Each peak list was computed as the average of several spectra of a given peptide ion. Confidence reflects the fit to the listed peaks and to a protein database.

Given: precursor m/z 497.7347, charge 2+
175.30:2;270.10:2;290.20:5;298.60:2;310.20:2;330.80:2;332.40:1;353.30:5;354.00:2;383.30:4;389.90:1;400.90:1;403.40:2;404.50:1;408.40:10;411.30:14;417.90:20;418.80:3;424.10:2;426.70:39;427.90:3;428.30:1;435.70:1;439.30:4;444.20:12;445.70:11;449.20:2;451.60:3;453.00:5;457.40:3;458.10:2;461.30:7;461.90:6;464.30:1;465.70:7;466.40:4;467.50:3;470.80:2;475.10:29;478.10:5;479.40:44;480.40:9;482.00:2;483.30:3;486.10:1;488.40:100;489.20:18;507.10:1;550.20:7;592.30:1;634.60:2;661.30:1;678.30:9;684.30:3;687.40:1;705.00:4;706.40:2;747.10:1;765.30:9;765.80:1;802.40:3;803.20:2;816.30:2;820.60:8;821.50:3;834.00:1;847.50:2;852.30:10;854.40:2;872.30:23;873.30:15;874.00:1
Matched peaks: 488.40 is prec-18(2+), 426.70 is y7(2+), 417.90 is y7-18(2+), 852.30 is y7, 765.30 is y6, 678.30 is y5, 550.20 is y4, 290.20 is y2, 383.30 is y6(2+), 802.40 is b8-18
ID: AASSQM(ox)LDR
Chance of being right: 99%
Mods: oxidation on M6
Chemical formula: C38H67N13O16S
Matched intensity: 39%
Protein's organism: Escherichia coli
Order not fixed by the main ion series: M6-L7, D8-R9

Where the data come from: This sample is of Escherichia coli origin. How were the ions fragmented? By CID. Fragment m/z values are accurate only to about 0.5.